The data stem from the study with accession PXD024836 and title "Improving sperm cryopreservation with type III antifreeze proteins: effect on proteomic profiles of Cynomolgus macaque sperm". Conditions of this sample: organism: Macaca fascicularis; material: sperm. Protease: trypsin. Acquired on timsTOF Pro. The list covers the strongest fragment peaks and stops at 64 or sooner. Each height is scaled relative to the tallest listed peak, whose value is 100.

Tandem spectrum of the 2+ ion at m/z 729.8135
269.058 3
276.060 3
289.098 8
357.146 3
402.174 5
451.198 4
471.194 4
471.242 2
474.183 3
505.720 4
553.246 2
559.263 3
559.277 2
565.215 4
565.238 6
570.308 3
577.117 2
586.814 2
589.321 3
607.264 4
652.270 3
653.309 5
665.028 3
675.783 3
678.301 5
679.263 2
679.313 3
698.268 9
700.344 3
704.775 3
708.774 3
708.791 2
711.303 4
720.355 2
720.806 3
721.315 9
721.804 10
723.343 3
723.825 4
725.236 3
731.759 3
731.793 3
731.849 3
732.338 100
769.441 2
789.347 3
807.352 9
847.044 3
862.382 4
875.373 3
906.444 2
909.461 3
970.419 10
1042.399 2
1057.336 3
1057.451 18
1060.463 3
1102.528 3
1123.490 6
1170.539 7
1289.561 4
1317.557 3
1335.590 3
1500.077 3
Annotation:
- b2, 289.10
- b3, 402.17
- y4, 451.20
- b4-18, 471.19
- y5, 565.24
- b5, 652.27
- p-18^2, 720.81
- p-17^2, 721.32
- y7-18, 789.35
- y7, 807.35
- y8, 970.42
- y9, 1057.45
- y10, 1170.54
Proposed peptides:
1. C[Carbamidomethyl]QLSYELNC[Carbamidomethyl]SGK (99%)
Formula: C59H95N17O22S2
Error: -10.6 ppm
Matched intensity: 26%
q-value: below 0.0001
Stretches of unproven order: C1-Q2, E6-L7, C9-K12